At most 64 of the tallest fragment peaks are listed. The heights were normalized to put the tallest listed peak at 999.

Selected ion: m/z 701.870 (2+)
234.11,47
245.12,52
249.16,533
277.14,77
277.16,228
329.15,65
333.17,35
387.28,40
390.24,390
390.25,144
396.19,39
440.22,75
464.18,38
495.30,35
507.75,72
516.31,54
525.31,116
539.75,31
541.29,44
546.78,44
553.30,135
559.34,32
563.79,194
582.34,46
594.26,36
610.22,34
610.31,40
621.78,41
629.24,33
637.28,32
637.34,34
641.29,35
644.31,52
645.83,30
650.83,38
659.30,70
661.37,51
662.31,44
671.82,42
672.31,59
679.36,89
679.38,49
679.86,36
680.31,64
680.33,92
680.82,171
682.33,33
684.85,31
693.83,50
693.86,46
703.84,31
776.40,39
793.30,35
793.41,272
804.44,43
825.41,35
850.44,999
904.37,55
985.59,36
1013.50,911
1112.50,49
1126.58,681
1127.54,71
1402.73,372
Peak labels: 387.28 is y3 +IVR, 516.31 is y4 +E, 679.38 is y5 +Y, 793.41 is y6 +N, 850.44 is y7 +G, 1013.50 is y8 +Y, 1126.58 is y9 +L, 563.79 is y9²⁺, 277.16 is b2 +LY, 390.24 is b3 +L, 553.30 is b4 +Y, 610.31 is b5 +G, 661.37 is y5-H2O, 776.40 is y6-NH3, 249.16 is a2, 525.31 is a4, 1402.73 is parent, 440.22 is int. YLY, 464.18 is int. GNYE
Interpretation: LYLYGNYEIVR (secure, 99%)
Formula: C67H99N15O18 | Theoretical neutral mass: 1401.7293 Da | From protein: cysteine-S-conjugate beta-lyase (Amuc_1798, B2UN05) | Precursor neutral mass: 1401.725 Da | Order not shown by the fragments: L1-Y2, I9-R11

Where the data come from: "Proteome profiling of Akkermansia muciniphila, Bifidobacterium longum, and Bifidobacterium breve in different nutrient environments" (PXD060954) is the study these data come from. Sampled organism(s): Akkermansia muciniphila ATCC BAA-835. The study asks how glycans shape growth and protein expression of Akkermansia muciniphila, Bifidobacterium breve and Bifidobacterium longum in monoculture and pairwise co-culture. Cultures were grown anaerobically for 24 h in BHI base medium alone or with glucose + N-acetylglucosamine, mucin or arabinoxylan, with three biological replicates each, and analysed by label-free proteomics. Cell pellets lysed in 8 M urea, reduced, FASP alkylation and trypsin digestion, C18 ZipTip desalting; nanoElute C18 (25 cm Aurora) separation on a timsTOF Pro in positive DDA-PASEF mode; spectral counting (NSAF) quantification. Sample conditions: strain: ATCC BAA-835; treatment: monoculture; medium: BHI base medium; material: cell pellet; time: 24 h. Peptides were generated by digestion with trypsin. Analysis was carried out on timsTOF Pro.